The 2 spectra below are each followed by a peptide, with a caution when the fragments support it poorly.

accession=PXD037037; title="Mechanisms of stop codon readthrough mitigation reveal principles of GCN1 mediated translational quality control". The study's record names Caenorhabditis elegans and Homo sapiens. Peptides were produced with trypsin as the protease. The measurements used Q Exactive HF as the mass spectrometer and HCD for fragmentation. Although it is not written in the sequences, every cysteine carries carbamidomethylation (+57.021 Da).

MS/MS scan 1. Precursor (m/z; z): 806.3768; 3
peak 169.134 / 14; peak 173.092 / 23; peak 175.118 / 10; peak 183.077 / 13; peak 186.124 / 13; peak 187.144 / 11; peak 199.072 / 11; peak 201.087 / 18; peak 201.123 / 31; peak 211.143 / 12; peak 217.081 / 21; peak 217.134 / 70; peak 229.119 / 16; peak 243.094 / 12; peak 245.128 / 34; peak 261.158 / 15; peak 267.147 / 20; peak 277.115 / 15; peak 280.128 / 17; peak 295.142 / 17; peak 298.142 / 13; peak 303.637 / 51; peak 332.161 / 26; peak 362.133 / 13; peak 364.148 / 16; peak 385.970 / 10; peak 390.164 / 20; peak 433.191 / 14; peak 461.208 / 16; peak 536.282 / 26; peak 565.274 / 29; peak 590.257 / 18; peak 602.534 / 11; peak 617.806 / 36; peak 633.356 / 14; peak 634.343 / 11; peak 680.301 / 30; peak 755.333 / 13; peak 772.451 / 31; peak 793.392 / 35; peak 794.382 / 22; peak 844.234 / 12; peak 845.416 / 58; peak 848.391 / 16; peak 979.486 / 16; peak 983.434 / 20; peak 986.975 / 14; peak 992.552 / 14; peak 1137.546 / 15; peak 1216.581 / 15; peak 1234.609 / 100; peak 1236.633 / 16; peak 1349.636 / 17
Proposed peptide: EAPFSEFFLDPGTSVLDTCR[Deamidated]K (0.75)
Marked peaks: 173.092 = a2+, 183.077 = b2-H2O+, 201.087 = b2+, 280.128 = b3-H2O+, 298.142 = b3+, 332.161 = internal PFS, 364.148 = internal FSE, 565.274 = y4+, 617.806 = y11++, 680.301 = y5+, 793.392 = y6+, 979.486 = y8+, 986.975 = y17++, 1137.546 = y10+, 1216.581 = y11-H2O+, 1234.609 = y11+, 1349.636 = y12+

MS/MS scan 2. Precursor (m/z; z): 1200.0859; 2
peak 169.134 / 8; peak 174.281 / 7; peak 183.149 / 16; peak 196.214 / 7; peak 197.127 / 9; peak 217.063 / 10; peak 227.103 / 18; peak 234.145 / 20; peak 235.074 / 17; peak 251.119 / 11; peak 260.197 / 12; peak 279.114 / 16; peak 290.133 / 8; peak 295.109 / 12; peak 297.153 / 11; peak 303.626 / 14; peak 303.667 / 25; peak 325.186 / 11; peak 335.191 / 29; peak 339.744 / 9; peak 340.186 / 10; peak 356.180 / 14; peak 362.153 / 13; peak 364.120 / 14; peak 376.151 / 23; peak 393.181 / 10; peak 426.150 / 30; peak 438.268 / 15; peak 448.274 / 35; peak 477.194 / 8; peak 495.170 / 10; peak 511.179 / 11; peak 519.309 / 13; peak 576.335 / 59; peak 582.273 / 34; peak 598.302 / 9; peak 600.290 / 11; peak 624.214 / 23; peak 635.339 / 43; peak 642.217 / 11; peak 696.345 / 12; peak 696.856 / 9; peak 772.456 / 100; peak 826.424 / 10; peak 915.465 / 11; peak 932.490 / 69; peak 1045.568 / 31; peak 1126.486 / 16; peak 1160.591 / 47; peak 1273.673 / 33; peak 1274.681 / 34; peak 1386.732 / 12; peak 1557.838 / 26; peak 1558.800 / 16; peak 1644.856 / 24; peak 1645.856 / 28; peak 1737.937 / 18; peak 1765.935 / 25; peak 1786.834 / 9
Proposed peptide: MFM[Oxidation]SELSGNIIDICPVGALTSK (0.55) / M[Oxidation]FMSELSGNIIDICPVGALTSK (0.40)
The peaks do not settle the modification site.
Species: Homo sapiens
Marked peaks for the leading candidate: 169.134 = internal PV-CO, 197.127 = internal PV, 217.063 = internal M[Oxidation]S-H2O, 234.145 = y2+, 235.074 = internal M[Oxidation]S, 251.119 = a2+, 279.114 = b2+, 295.109 = internal FM[Oxidation], 325.186 = internal PVGA, 335.191 = y3+, 362.153 = b3-CH4SO+, 426.150 = b3+, 438.268 = internal PVGAL, 448.274 = y4+, 495.170 = b4-H2O+, 519.309 = y5+, 576.335 = y6+, 624.214 = b5-H2O+, 642.217 = b5+, 772.456 = y8+, 915.465 = y9-NH3+, 932.490 = y9+, 1045.568 = y10+, 1126.486 = b10+, 1160.591 = y11+, 1273.673 = y12+, 1274.681 = y12+ 13C, 1557.838 = y15+, 1644.856 = y16+, 1645.856 = y16+ 13C